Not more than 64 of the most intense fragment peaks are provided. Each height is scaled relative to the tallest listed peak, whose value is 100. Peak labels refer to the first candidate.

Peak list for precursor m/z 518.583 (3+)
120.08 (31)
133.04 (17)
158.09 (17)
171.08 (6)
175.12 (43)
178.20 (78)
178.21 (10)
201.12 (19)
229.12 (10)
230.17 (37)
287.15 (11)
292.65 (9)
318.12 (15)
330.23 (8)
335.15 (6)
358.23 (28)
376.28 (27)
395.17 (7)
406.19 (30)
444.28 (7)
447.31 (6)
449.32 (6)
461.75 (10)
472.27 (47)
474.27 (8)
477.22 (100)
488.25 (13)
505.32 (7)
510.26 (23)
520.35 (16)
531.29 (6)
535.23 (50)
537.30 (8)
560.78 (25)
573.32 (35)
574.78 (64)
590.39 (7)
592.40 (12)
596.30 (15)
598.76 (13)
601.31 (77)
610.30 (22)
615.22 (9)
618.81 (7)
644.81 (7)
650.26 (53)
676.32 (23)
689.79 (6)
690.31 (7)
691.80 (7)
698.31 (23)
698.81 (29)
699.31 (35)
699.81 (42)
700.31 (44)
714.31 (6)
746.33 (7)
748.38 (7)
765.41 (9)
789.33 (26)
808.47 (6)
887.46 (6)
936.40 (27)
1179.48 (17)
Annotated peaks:
ion	m/z
y1	175.12
y2	335.15
y3	406.19
y4	535.23
y5	650.26
y7 2+	477.22
y9 2+	598.76
b1	358.23
b2	472.27
b3	601.31
b4	748.38
b6 2+	510.26
b7 2+	574.78
b8 2+	610.30
b9 2+	690.31
y1-NH3	158.09
y2-NH3	318.12
y6-NH3	789.33
y6-NH3 2+	395.17
y7-NH3	936.40
y9-NH3	1179.48
b5-NH3	887.46
a1	330.23
a2	444.28
a3	573.32
Imm-F	120.08
Imm-C(cam)	133.04
cleaved tag	230.17
Sequence: (tmt)-QNEFRDEAC(cam)R (0.99)
Formula: C60[13C]4H101N20[15N]O22S
Monoisotopic mass: 1552.7255 Da
Intensity explained: 59%
Bonds covered: 9 of 9
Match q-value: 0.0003
Order not shown by the fragments: none

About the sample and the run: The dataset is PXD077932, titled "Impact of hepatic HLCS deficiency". Taxon: Mus musculus. Experimental condition: run type: fraction series; material: liver; genotype: Hlcs floxed; time: 24 h fasted; tmt mix: eGFP-injected control and iCre-injected Hlcs liver knockout; fraction: 16. Digestion: trypsin. The instrument was Orbitrap Fusion Lumos, and the fragmentation method was HCD.